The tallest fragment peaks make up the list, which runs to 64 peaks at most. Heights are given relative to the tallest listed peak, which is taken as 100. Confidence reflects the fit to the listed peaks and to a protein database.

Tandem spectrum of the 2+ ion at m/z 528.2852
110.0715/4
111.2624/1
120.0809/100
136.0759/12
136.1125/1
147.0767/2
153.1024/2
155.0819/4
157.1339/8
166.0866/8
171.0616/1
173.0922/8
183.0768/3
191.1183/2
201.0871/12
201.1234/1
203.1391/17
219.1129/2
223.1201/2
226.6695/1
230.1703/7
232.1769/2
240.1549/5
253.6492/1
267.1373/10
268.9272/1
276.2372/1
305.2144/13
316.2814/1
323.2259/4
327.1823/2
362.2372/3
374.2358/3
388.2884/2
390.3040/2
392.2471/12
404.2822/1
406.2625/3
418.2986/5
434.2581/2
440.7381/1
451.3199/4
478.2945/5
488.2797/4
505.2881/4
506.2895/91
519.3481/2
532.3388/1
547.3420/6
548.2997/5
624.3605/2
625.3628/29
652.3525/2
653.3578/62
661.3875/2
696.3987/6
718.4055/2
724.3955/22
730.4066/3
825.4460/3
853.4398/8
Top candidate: [+304.2071]-SNFAEAL
How sure: 0.85
Modifications: a TMTpro tag on the N-terminus; Molecular formula: C41[13C]7H75N9[15N]2O15; Calculated monoisotopic mass: 1054.5620 Da; From protein: Protein disulfide-isomerase (P4HB, P07237); Position in protein: 32-38; Organism: Homo sapiens; Observed mass: 1054.556 Da; Termini: one end was not made by the enzyme
Annotation: y2 at 203.1391 | b1 at 392.2471 | b2 at 506.2895 | b3 at 653.3578 | b4 at 724.3955 | b5 at 853.4398 | b2-18 at 488.2797 | a2 at 478.2945 | a3 at 625.3628 | a4 at 696.3987 | a5 at 825.4460 | AE-28 internal at 173.0922 | AE-18 internal at 183.0768 | FA-28 internal at 191.1183 | AE internal at 201.0871 | FA internal at 219.1129 | immonium F at 120.0809 | whole tag at 305.2144

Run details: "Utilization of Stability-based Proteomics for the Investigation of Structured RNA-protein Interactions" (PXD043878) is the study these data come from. The biological source of the sample is Homo sapiens. Sample conditions: strain: LNCaP; material: nuclear lysate. The digestion used trypsin. MS instrument: Orbitrap Exploris 480 | fragmentation: HCD.